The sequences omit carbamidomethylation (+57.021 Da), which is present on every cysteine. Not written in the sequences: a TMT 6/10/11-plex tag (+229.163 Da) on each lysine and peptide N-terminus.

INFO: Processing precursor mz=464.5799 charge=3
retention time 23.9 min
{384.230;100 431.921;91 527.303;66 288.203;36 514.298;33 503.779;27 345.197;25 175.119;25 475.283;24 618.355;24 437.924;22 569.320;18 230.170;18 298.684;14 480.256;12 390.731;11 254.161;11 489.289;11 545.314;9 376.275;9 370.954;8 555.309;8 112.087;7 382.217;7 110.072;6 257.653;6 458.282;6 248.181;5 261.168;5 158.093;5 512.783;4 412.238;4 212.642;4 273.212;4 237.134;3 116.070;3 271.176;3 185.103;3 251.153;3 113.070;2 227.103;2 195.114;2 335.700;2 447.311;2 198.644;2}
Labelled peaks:
* 175.119 = y1 +R
* 288.203 = y2 +L
* 514.298 = y4 +PE
* 257.653 = y4++
* 335.700 = y5++ +R
* 384.230 = y6++ +P
* 345.197 = b1 +D
* 458.282 = b2 +L
* 158.093 = y1-NH3
* 271.176 = y2-NH3
* 475.283 = y8-H3PO4++
* 527.303 = b3-H3PO4
* 390.731 = b5-H3PO4++
* 503.779 = b7-H3PO4++
* 431.921 = p-H3PO4+++
* 227.103 = int. PE
* 254.161 = int. PR
* 480.256 = int. PRPE
* 112.087 = immonium R-NH3
* 230.170 = intact tag
Assignment: DLS[+79.9663]PRPELR
Probability correct: 99%
Chemical formula: C54[13C]4H100N16[15N]O20P; Theoretical neutral mass: 1390.7173 Da; Error: +0.4 ppm; Bond coverage: 7 of 8; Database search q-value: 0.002; Source protein: 3',5'-cyclic-AMP phosphodiesterase 4C (PDE4C, Q08493); Taxon: Homo sapiens

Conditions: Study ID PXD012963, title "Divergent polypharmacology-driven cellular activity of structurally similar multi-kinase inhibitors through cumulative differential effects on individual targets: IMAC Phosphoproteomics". This one is from Homo sapiens. Recorded for this sample: strain: NCI-H1155; material: cells; health: lung cancer cell line; dose: 1 µM; time: 3 h; extract: IMAC phosphopeptide enrichment; tmt channels: DMSO vehicle, foretinib, cabozantinib (duplicates each). The digest was prepared with trypsin. The experiment used Q Exactive as its mass spectrometer.